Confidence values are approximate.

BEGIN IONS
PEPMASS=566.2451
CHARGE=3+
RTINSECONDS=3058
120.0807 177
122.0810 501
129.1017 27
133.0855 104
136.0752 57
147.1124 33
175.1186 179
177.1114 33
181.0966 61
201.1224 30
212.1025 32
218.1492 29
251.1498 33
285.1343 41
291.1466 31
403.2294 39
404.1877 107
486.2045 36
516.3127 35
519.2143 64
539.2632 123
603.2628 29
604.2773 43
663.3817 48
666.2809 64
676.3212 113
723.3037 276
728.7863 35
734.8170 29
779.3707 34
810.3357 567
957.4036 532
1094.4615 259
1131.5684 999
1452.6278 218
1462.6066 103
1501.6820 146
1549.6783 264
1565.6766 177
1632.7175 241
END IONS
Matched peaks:
F immonium: 120.08
y1: 175.12
int. PGG: 212.10
int. IH: 251.15
int. HF: 285.13
y3: 404.19
y4: 519.21
b6-CH4SO: 539.26
b6: 603.26
y10²⁺: 604.28
y5: 666.28
b7-CH4SO: 676.32
y6: 723.30
y13²⁺: 734.82
y7: 810.34
y8: 957.40
y9: 1094.46
y14-CH4SO: 1501.68
y14: 1565.68
Top candidate: MPGGM(+15.99)IHFSGFDNDR [75%] / M(+15.99)PGGMIHFSGFDNDR [20%]
Too few site-determining ions to place the modification firmly.
Neutral mass: 1695.713 Da

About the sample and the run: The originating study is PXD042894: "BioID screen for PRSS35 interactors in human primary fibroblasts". Sample origin: Homo sapiens. The study asks which proteins lie close to the serine protease PRSS35, which is involved in the response to hyperosmotic stress, in human primary fibroblasts. Fibroblasts carrying a doxycycline-inducible PRSS35-BirA-HA construct were treated with doxycycline or vehicle plus biotin, and biotinylated proteins were pulled down with streptavidin (BioID), in triplicate. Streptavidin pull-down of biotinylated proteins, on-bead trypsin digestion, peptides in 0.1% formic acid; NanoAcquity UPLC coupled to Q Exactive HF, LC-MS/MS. For digestion, trypsin was used. The instrument was Q Exactive HF.